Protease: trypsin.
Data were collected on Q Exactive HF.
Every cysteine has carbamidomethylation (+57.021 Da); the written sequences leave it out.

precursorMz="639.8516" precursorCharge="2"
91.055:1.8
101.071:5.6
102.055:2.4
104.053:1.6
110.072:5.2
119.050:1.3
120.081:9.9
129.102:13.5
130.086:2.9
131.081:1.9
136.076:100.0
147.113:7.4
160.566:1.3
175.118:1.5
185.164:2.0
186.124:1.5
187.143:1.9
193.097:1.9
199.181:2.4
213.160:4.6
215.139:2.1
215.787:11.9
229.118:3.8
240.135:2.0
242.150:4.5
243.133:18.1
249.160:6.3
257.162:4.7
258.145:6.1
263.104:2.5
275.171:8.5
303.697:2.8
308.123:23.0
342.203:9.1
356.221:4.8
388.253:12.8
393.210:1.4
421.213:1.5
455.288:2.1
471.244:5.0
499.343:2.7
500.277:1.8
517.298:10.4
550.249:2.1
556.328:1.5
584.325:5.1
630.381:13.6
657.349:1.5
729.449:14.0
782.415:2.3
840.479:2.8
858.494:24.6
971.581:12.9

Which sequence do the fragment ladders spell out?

The 2+ precursor ion, m/z 639.8516, has neutral mass 1277.689 Da.

y series, read from the C-terminus, starting from water plus a proton (19.018):
y1 147.113: +128.095 = K
y2 275.171: +128.058 = Q
y3 388.253: +113.082 = L/I
y4 517.298: +129.045 = E
y5 630.381: +113.083 = L/I
y6 729.449: +99.068 = V
y7 858.494: +129.045 = E
y8 971.581: +113.087 = L/I
Beyond the last y ion, up to the whole peptide (MH+): 307.11 = a gap that may be C(+57.02) + F (this step gives no order)

b series read N-terminus first; origin at a proton (1.007):
b ion 308.123: +307.116 = a gap that may be C(+57.02) + F (this step gives no order)
b ion 421.213: +113.090 = L/I
b ion 550.249: +129.036 = E

These steps get as far as (307.116 Da)LEVLELQK, leaving the gaps open. I and L are not distinguished.

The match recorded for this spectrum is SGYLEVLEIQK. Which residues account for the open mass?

307.116 = SGY (calculated 307.117)
Its calculated mass is 1277.687 Da, and the precursor gives 1277.689.

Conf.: 0.99
Ion assignments: immonium Q 101.071, immonium E 102.055, y1-H2O 129.102, y1-NH3 130.086, immonium Y 136.076, y1 147.113, internal-VL-CO 185.164, internal-VL 213.160, internal-LE-CO 215.139, internal-EV 229.118, internal-IQ 242.150, internal-LE 243.133, y2-H2O 257.162, y2-NH3 258.145, y2 275.171, b3 308.123, internal-LEV 342.203, y6-H2O++ 356.221, y3 388.253, a4 393.210, b4 421.213, internal-LEVL 455.288, internal-EVLE 471.244, y4-NH3 500.277, y4 517.298, b5 550.249, y5 630.381, y6 729.449, y7-H2O 840.479, y7 858.494, y8 971.581